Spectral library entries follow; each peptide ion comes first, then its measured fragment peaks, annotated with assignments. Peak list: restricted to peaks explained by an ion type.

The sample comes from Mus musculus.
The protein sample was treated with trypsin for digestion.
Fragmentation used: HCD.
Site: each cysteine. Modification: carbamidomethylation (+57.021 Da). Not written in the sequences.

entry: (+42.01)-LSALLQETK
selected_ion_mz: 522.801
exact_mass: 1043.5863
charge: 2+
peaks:
> 84.081 | 15 <imm K-NH3>
> 86.097 | 92 <imm L/I>
> 101.071 | 5 <imm Q>
> 128.107 | 71 <a1>
> 129.102 | 13 <y1-H2O>
> 130.086 | 7 <y1-NH3>
> 147.113 | 11 <y1>
> 159.077 | 5 <internal SA>
> 214.155 | 4 <internal LQ-CO>
> 215.139 | 17 <a2>
> 225.123 | 14 <b2-H2O>
> 242.151 | 6 <internal LQ>
> 243.131 | 8 <b2>
> 248.161 | 10 <y2>
> 296.161 | 13 <b3-H2O>
> 314.171 | 7 <b3>
> 357.218 | 62 <y6-H2O²⁺>
> 377.202 | 5 <y3>
> 488.237 | 5 <y4-NH3>
> 505.265 | 8 <y4>
> 618.349 | 14 <y5>
> 713.430 | 100 <y6-H2O>
> 731.429 | 8 <y6>
> 802.470 | 11 <y7>
> 889.495 | 8 <y8>
END
Certainty: 85%

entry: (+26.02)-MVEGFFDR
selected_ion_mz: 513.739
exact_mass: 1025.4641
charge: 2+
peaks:
> 72.081 | 11 <imm V>
> 88.040 | 4 <imm D>
> 102.055 | 4 <imm E>
> 120.081 | 73 <imm F>
> 130.068 | 100 <a1>
> 158.063 | 22 <b1>
> 158.092 | 4 <y1-NH3>
> 175.119 | 40 <y1>
> 229.137 | 57 <a2>
> 257.131 | 21 <b2>
> 290.146 | 4 <y2>
> 386.170 | 4 <b3>
> 420.187 | 4 <y3-NH3>
> 437.212 | 4 <y3>
> 443.194 | 3 <b4>
> 584.272 | 3 <y4>
> 641.304 | 22 <y5>
> 752.326 | 6 <y6-H2O>
> 770.346 | 36 <y6>
> 869.406 | 5 <y7>
END
Certainty: 85%